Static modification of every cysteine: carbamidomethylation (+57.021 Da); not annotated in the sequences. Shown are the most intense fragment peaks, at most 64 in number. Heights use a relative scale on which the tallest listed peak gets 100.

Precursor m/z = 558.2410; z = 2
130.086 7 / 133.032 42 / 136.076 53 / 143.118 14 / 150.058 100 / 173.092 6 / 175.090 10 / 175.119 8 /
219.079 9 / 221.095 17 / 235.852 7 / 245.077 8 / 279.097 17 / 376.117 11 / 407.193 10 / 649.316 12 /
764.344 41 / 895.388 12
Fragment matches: 150.058: y1; 136.076: imm(Y); 764.344: b6; 279.097: b2; 221.095: y2; 649.316: b5; 895.388: b7; 376.117: int EDM; 407.193: b3; 245.077: int ED
Possible sequences:
  YDKIEDMAM	high
PTMs: none
Formula: C47H74N10O17S2
Matched intensity: 73%
Precursor neutral mass: 1114.467 Da
Specificity: one end was not made by the enzyme

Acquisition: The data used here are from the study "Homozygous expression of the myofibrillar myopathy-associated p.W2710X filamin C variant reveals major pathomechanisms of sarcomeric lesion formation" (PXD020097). The material is from Mus musculus. The sample: material: soleus muscle fiber sarcoplasm, laser-microdissected; extract: tryptic digest. Protease for the digest: trypsin. Acquisition was done on Q Exactive.